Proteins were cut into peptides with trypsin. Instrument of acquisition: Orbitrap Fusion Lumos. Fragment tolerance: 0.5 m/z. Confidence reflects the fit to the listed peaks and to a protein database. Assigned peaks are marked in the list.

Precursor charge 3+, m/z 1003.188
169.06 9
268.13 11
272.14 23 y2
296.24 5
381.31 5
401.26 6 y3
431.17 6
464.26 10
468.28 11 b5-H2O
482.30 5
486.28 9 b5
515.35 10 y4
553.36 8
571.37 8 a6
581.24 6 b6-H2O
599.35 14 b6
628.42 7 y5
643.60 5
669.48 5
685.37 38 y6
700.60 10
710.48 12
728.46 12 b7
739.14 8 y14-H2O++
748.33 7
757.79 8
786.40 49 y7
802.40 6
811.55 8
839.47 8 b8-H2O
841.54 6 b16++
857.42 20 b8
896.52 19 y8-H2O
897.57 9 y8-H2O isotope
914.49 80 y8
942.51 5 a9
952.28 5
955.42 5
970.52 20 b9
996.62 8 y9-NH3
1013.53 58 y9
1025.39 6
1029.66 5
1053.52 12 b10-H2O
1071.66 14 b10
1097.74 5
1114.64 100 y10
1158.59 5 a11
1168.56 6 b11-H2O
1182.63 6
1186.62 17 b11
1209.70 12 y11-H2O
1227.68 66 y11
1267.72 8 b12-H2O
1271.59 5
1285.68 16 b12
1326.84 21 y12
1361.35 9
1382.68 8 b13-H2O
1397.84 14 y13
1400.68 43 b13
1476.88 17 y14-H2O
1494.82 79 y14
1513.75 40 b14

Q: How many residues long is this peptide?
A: Its length is 28 residues.

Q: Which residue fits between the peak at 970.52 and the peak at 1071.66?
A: For a gap of 101.14, the match is threonine (T), with residue mass 101.05.

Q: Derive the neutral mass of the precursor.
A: Subtract 1.00728 from the m/z and multiply the result by 3: 3006.542 Da.

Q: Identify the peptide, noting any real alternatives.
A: ELEGGIEELTDVDLPAVLTVQTGLNEPR 0.99

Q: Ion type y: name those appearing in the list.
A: y2, y3, y4, y5, y6, y7, y8, y9, y10, y11, y12, y13 and y14.